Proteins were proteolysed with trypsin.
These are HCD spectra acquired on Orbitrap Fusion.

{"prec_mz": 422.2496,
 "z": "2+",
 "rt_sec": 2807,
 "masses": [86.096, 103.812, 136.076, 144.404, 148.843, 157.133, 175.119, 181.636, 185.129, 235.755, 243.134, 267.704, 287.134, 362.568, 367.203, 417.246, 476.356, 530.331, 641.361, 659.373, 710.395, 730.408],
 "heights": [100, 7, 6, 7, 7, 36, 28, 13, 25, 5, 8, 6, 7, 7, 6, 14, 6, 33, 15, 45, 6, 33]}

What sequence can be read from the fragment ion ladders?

The uncharged mass of the precursor at m/z 422.2496 (2+) is 842.485 Da.

y ions in order from the C-terminus, measured from water plus a proton (19.018):
y1 175.119: +156.101 = R
y3 417.246: +242.127 = a gap that could be E + L/I, or K + N
y4 530.331: +113.085 = L/I
y5 659.373: +129.042 = E
y6 730.408: +71.035 = A
MH+ - last y ion: 113.08 = L/I

These steps get as far as LAEL{242.127}R, leaving the gaps open. L = Leu or Ile.

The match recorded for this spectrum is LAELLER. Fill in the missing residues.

242.127 Da is LE, whose residues add up to 242.127.
Total: 842.486 Da calculated, 842.485 Da from the precursor.

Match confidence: strong
Annotated peaks:
86.096 → imm. L/I
157.133 → a2
175.119 → y1
185.129 → b2
243.134 → int. EL
287.134 → y2-NH3
417.246 → y3
530.331 → y4
641.361 → y5-H2O
659.373 → y5
730.408 → y6